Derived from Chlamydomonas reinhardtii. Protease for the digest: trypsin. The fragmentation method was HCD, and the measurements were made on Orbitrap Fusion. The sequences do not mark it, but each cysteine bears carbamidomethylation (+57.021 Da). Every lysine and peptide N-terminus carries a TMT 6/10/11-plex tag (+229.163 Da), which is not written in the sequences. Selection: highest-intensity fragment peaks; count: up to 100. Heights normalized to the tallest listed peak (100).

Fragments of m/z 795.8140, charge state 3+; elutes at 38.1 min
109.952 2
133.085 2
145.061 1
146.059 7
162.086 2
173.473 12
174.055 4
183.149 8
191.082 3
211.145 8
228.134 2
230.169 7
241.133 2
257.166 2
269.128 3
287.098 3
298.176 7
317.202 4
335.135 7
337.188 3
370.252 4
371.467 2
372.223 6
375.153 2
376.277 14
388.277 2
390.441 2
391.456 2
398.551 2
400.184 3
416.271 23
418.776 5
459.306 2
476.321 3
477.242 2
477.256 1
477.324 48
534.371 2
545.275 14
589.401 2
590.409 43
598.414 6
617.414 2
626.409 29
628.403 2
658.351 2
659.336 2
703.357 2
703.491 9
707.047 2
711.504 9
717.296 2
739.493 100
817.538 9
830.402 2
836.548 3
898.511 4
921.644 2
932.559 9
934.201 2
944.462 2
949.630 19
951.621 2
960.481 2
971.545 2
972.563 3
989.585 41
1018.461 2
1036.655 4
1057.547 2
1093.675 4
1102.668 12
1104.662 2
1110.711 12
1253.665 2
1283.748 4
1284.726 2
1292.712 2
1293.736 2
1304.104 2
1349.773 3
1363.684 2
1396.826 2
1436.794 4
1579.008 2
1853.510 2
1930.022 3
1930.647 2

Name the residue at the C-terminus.
Lysine, K.

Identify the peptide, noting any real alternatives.
SVPILPISGW(+3.99)LGDNLITK
Probability: 90%
Alternative assignments: -

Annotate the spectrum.
376.277 (y1), 477.324 (y2), 590.409 (y3), 703.491 (y4), 817.538 (y5), 932.559 (y6), 989.585 (y7), 1102.668 (y8), 1349.773 (y10), 1436.794 (y11), 317.202 (b1), 416.271 (b2), 626.409 (b4), 739.493 (b5), 836.548 (b6), 949.630 (b7), 1036.655 (b8), 1093.675 (b9), 1283.748 (b10), 1396.826 (b11), 459.306 (y2-H2O), 972.563 (y7-NH3), 388.277 (a2), 598.414 (a4), 145.061 (int(SG)), 183.149 (int(PI-CO)), 211.145 (int(PI)), 228.134 (int(NL)), 287.098 (int(GDN)), 298.176 (int(PIS)), 335.135 (int(SGW(+3.99))), 400.184 (int(LGDN)), 545.275 (int(PISGW(+3.99))), 230.169 (cleaved tag)

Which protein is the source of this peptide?
Elongation factor Tu, chloroplastic (CHLRE_12g498600v5, A0A2K3D3E1), residues 237 to 254; it is shared, with other genes numbering 2.